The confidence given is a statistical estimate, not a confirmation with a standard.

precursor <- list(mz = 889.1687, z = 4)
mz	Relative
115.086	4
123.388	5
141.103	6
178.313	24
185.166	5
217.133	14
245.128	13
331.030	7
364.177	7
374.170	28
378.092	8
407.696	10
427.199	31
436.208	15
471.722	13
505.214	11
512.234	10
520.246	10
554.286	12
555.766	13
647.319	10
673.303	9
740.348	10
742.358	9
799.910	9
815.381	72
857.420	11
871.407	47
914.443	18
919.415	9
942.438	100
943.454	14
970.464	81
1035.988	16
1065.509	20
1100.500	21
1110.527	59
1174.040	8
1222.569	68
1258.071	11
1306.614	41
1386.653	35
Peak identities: {"512.234": "y4", "740.348": "y6 +EV", "1065.509": "y9 +PLD", "1386.653": "y12 +PSH", "799.910": "y14++ +VL", "857.420": "y15++ +D", "970.464": "y17++ +PE", "647.319": "y17+++", "1035.988": "y18++ +M", "1100.500": "y19++ +E", "1174.040": "y20++ +F", "1222.569": "y21++ +P", "815.381": "y21+++", "1258.071": "y22++ +A", "1306.614": "y23++ +P", "364.177": "b6++", "407.696": "b7++ +S", "871.407": "b8 +G", "436.208": "b8++", "942.438": "b9 +A", "471.722": "b9++", "520.246": "b10++ +P", "1110.527": "b11 +A", "555.766": "b11++", "742.358": "b14++ +PFE", "427.199": "b8-H2O++", "914.443": "a9", "217.133": "int. PF-CO", "245.128": "int. PF", "374.170": "int. PFE", "505.214": "int. PFEM", "673.303": "int. PAPFEM"}
Proposed peptide: RQDAQQSGAPAPFEMPEDVLPSHPLDEVSYDK (99%)
Elemental formula: C154H233N41O54S | Calculated monoisotopic mass: 3552.6467 Da | Mass error: -0.3 ppm | Explained intensity: 90% | Bond coverage: 16 of 31 | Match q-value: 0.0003 | Measured neutral mass: 3552.646 Da

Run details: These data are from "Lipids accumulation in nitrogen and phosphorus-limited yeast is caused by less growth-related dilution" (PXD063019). Species in the dataset: Yarrowia lipolytica and Rhodotorula toruloides. The sample: strain: IFO0880; material: cells; method: label-free data-dependent acquisition, Orbitrap Fusion Lumos. Enzyme used for proteolysis: trypsin. The fragments were produced by HCD.